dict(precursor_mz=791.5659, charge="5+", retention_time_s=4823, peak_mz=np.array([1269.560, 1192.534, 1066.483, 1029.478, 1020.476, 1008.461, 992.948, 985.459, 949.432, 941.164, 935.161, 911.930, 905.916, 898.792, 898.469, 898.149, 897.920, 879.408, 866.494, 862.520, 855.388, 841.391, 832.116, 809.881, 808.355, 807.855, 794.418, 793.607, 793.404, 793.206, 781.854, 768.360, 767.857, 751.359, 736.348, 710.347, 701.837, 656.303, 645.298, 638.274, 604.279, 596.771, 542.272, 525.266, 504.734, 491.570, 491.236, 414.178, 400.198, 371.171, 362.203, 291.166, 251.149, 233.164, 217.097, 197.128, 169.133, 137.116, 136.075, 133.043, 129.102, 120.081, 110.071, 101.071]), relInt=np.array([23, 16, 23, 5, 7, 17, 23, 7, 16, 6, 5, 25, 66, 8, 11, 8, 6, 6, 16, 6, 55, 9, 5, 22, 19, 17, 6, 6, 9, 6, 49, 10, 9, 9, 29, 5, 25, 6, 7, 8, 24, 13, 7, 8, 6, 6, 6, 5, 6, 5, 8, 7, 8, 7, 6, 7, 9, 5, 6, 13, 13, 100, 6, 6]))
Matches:
  YVHDDGRVSYPLC(cam)FIFSSPVGC(cam)KPEQQMMYAGSK | 0.99
Modifications: carbamidomethylation on C13 and carbamidomethylation on C22; Molecular formula: C175H261N45O52S4; Share of listed intensity explained: 71%; Bond coverage: 17 of 33; Organism: Homo sapiens; Neutral mass: 3952.793 Da
What each peak is: 101.071 (immonium Q) | 110.071 (immonium H) | 120.081 (immonium F) | 129.102 (y1-H2O) | 133.043 (immonium C(cam)) | 136.075 (immonium Y) | 169.133 (int PV-CO) | 197.128 (int PV) | 291.166 (y3) | 362.203 (y4) | 371.171 (int PLC(cam)) | 400.198 (b3) | 414.178 (int PVGC(cam)) | 525.266 (y5) | 542.272 (int PVGC(cam)K) | 596.771 (b10^2) | 604.279 (y16^3) | 645.298 (b11^2) | 656.303 (y6) | 701.837 (b12^2) | 781.854 (b13^2) | 807.855 (y14^2) | 808.355 (y14^2 M+1) | 855.388 (b14^2) | 905.916 (y16^2) | 911.930 (b15^2) | 949.432 (y17^2) | 985.459 (b16^2) | 992.948 (y18^2) | 1020.476 (b17-NH3^2) | 1029.478 (b9) | 1066.483 (y19^2) | 1192.534 (b10) | 1269.560 (y11)

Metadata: The sample was taken from Homo sapiens. Recorded for this sample: extract: whole proteome; method: triplex SILAC (light/medium/heavy), basic reversed-phase fractionation, Q Exactive; silac mix: light lenalidomide 1 uM, medium lenalidomide 10 uM, heavy DMSO; fraction: 08. Proteins were subjected to digestion with trypsin. The data were collected using HCD fragmentation.